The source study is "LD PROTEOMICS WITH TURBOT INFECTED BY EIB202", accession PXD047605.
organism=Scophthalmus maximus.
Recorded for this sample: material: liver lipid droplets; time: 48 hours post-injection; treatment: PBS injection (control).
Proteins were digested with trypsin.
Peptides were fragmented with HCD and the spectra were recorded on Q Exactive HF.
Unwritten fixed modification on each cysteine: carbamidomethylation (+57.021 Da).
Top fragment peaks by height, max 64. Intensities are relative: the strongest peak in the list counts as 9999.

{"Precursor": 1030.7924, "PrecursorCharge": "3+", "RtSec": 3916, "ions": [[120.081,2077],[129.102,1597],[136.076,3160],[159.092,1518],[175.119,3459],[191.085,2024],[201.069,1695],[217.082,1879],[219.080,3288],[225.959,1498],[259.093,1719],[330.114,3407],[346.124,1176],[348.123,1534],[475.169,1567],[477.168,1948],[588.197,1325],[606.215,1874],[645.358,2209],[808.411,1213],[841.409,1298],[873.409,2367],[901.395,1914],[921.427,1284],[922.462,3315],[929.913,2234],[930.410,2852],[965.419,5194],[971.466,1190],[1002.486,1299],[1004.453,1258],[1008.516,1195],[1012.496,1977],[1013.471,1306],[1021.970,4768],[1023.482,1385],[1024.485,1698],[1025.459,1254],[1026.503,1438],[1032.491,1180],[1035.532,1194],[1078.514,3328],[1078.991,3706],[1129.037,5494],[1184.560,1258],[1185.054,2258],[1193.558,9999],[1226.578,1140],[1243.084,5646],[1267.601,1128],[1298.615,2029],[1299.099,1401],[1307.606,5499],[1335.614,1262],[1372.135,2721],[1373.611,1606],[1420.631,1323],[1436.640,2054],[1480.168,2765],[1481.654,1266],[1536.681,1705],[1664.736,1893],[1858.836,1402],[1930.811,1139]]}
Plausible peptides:
#1 MSEEEVETLLAGHEDAN[Ammonia-loss]GCINYEELVR, probability 0.70
Peak assignments: 136.076 (Imm-Y), 175.119 (y_1), 191.085 (a_2), 201.069 (b_2-18), 217.082 (int SE), 219.080 (b_2), 259.093 (int EE), 330.114 (b_3-18), 346.124 (int SEE), 348.123 (b_3), 475.169 (int SEEE), 477.168 (b_4), 588.197 (b_5-18), 606.215 (b_5), 645.358 (y_5), 808.411 (y_6), 901.395 (y_15^2), 922.462 (y_7), 929.913 (y_16^2), 930.410 (y_16^2 M+1), 965.419 (y_17^2), 1013.471 (y_18-17^2), 1021.970 (y_18^2), 1035.532 (y_8), 1078.514 (y_19^2), 1129.037 (y_20^2), 1184.560 (y_21-18^2), 1185.054 (y_21-17^2), 1193.558 (y_21^2), 1243.084 (y_22^2), 1298.615 (y_23-18^2), 1299.099 (y_23-17^2), 1307.606 (y_23^2), 1372.135 (y_24^2), 1420.631 (y_12), 1436.640 (y_25^2), 1480.168 (y_26^2), 1664.736 (y_14), 1858.836 (y_16)